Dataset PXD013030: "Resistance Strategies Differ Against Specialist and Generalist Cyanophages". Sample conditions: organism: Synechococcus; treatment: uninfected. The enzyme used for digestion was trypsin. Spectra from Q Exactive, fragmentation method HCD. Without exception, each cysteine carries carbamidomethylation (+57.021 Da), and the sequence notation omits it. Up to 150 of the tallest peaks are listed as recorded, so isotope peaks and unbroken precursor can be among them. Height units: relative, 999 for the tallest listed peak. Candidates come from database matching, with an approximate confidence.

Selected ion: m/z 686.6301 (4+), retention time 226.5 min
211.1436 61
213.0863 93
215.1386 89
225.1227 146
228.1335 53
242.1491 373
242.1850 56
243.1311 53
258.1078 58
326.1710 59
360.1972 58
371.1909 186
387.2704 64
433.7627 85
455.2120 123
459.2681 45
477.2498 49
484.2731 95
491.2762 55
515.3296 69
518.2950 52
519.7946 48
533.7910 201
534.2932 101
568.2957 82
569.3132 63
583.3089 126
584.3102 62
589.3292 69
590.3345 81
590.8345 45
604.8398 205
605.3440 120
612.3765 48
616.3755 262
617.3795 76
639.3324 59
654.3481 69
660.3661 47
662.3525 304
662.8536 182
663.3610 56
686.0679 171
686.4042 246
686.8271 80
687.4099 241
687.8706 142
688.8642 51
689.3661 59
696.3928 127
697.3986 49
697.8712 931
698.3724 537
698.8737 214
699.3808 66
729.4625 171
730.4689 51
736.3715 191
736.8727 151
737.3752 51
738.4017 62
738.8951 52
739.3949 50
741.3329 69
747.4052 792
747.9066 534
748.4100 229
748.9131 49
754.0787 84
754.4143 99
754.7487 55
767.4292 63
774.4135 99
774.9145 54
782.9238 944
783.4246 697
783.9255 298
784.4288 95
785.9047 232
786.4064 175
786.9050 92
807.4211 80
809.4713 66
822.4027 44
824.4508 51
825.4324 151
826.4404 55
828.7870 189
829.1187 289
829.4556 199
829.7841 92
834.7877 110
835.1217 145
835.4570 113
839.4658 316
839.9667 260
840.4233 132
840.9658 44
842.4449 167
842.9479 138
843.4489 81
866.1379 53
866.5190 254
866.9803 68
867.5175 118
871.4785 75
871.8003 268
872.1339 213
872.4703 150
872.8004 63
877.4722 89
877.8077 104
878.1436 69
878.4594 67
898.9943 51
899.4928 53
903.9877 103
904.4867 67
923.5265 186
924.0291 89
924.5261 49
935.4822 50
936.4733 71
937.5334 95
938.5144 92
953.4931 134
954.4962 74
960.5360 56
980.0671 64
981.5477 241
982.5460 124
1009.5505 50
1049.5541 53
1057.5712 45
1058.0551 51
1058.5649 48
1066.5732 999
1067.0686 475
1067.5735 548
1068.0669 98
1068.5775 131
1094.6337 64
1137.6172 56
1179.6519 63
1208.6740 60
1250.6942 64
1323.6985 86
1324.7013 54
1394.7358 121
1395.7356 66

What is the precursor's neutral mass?
2742.491 Da [(m/z − 1.00728) × 4].

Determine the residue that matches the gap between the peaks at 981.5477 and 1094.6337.
With a residue mass of 113.0841, leucine or isoleucine (L/I) matches the gap of 113.0860.

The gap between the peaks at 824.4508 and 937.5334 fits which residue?
The interval measures 113.0826 and matches leucine or isoleucine (L/I), residue mass 113.0841.

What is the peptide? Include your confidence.
1) IQELKPDLEIAVADNLDHLTQLVR: near certain, 99%

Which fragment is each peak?
b9: 1066.5732
y14(2+): 782.9238
y12(2+): 697.8712
y13(2+): 747.4052
y14(2+) isotope: 783.4246
b9 isotope: 1067.5735
y12(2+) isotope: 698.3724
y13(2+) isotope: 747.9066
b2: 242.1491
y15(2+): 839.4658
y11(2+): 662.3525
y14(2+) 2nd isotope: 783.9255
y5: 616.3755
y15(2+) isotope: 839.9667
y7: 866.5190
y8: 981.5477
y13(2+) 2nd isotope: 748.4100
y12(2+) 2nd isotope: 698.8737
y10(2+): 604.8398
b9(2+): 533.7910
b3: 371.1909
y11(2+) isotope: 662.8536
y6: 729.4625
b15(2+): 825.4324
b2-NH3: 225.1227
y22(3+) isotope: 835.1217
b9 2nd isotope: 1068.5775
y8 isotope: 982.5460
int PDLE: 455.2120
y12: 1394.7358
y10(2+) isotope: 605.3440
y7 isotope: 867.5175
y22(3+) 2nd isotope: 835.4570
y22(3+): 834.7877
y23(3+) isotope: 877.8077
y16(2+): 903.9877
b9(2+) isotope: 534.2932
y20(3+) isotope: 754.4143
y14-NH3(2+): 774.4135
b8: 937.5334
y14(2+) 3rd isotope: 784.4288
b4: 484.2731
int PD: 213.0863
int LT: 215.1386
y23(3+): 877.4722
y11: 1323.6985
y7(2+): 433.7627
y20(3+): 754.0787
int PDLEI: 568.2957
b10(2+): 590.3345
b7-NH3: 807.4211
y5 isotope: 617.3795
y23(3+) 2nd isotope: 878.1436
y4: 515.3296
y16(2+) isotope: 904.4867
y12 isotope: 1395.7356
y12(2+) 3rd isotope: 699.3808
b11: 1250.6942
y3: 387.2704
y9: 1094.6337
b10: 1179.6519
y13-H2O(2+): 738.4017
y10: 1208.6740
y12-H2O(2+) isotope: 689.3661
int PDL: 326.1710
int PDLEIA: 639.3324
int QE: 258.1078
y17(2+): 960.5360
int LK: 242.1850
y11(2+) 2nd isotope: 663.3610
y20(3+) 2nd isotope: 754.7487
y8(2+): 491.2762
y14-NH3(2+) isotope: 774.9145
y11 isotope: 1324.7013
int NL: 228.1335
int EL: 243.1311
b9-NH3: 1049.5541
y12-H2O(2+): 688.8642
y6 isotope: 730.4689
b7: 824.4508
y19-NH3(2+): 1058.0551
y13(2+) 3rd isotope: 748.9131
y19-NH3(2+) isotope: 1058.5649
b10(2+) isotope: 590.8345
y19-H2O(2+): 1057.5712

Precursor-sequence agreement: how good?
Since the calculated m/z is 686.6302, the error works out to -0.1 ppm.

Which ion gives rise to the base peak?
m/z 1066.5732 is assigned as b9, that is, the first 9 residues (IQELKPDLE), charge 1+.